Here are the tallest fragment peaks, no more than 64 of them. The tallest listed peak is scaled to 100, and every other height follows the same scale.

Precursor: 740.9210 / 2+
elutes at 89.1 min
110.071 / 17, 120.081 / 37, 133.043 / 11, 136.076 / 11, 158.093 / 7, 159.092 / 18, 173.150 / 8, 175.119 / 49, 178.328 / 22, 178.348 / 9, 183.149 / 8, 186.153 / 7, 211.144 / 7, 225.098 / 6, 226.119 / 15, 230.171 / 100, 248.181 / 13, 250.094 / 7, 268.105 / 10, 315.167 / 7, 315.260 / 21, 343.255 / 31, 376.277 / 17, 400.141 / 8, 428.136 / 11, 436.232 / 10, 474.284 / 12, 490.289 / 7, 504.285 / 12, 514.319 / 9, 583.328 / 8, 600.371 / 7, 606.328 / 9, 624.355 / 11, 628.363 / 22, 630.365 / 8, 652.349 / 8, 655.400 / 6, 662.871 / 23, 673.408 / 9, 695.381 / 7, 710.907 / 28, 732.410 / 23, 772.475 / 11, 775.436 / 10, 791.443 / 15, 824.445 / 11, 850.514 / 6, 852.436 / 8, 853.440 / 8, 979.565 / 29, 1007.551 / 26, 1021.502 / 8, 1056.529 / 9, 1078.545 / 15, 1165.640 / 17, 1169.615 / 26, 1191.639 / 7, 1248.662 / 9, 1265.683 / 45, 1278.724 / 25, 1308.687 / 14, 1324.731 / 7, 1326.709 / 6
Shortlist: {"(tmt)-LASELLEWIR plus a sodium ion in place of a proton (+21.982 Da), site not determined": "about even"}
Measured neutral mass: 1479.827 Da
Fragment matches:
158.093  y1-NH3
159.092  imm. W
175.119  y1
230.171  tag ion
315.260  a1
343.255  b1
474.284  y3
624.355  a4
652.349  b4
732.410  prec-NH3^2

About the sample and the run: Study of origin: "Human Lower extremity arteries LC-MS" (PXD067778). The sample analysed here came from Homo sapiens. Experimental condition: material: lower extremity artery. Enzyme: trypsin. These are HCD spectra acquired on TripleTOF 5600.